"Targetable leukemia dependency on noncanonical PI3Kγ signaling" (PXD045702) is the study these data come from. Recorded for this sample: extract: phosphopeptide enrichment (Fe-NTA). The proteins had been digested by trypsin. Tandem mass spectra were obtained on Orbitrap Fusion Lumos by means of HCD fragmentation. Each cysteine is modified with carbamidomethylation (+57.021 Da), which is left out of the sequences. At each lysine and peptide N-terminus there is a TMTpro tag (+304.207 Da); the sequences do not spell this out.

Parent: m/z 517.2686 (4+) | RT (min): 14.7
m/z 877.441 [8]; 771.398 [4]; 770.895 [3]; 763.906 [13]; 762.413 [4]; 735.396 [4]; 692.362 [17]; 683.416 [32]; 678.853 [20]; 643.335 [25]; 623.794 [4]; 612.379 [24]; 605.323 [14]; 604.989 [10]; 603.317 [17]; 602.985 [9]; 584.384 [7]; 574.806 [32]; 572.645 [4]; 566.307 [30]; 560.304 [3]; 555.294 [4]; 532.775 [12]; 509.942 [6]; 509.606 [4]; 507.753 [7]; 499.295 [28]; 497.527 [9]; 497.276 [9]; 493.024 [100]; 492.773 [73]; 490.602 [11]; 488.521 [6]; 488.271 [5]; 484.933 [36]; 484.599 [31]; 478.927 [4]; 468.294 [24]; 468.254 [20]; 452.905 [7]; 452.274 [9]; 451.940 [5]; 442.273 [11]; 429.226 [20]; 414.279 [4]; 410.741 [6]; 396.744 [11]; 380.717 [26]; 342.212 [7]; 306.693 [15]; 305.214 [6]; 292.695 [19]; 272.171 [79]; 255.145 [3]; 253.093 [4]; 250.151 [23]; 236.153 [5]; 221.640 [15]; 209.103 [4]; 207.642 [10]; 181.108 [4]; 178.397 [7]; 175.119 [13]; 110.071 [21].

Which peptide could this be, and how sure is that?
HGLAHDEMKS[Phospho]PR
Estimated confidence: 99%

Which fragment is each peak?
ion	m/z
H immonium	110.071
y1	175.119
internal-AH-CO	181.108
internal-AH	209.103
b1 2+	221.640
b2 2+	250.151
internal-HD	253.093
y2-NH3	255.145
y2	272.171
whole tag	305.214
b3 2+	306.693
b4 2+	342.212
b5 2+	410.741
a1	414.279
b1	442.273
b6 2+	468.254
precursor-H3PO4 4+	492.773
precursor-H3PO4 4+ isotope	493.024
b2	499.295
b7 2+	532.775
y7-H3PO4 2+	574.806
a3	584.384
b3	612.379
y7 2+	623.794
y8-H3PO4 2+	643.335
y9-H3PO4 2+	678.853
b4	683.416
y10-H3PO4 2+	735.396
y11-H3PO4 2+	763.906

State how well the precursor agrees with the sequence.
Calculated m/z: 517.2679; error: +1.3 ppm.

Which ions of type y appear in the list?
y1, y2 and y7.

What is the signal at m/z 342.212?
The peak at m/z 342.212 is assigned to b4 2+, which represents the first 4 residues (HGLA), charge 2+.

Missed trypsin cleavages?
Yes, 1: after K9.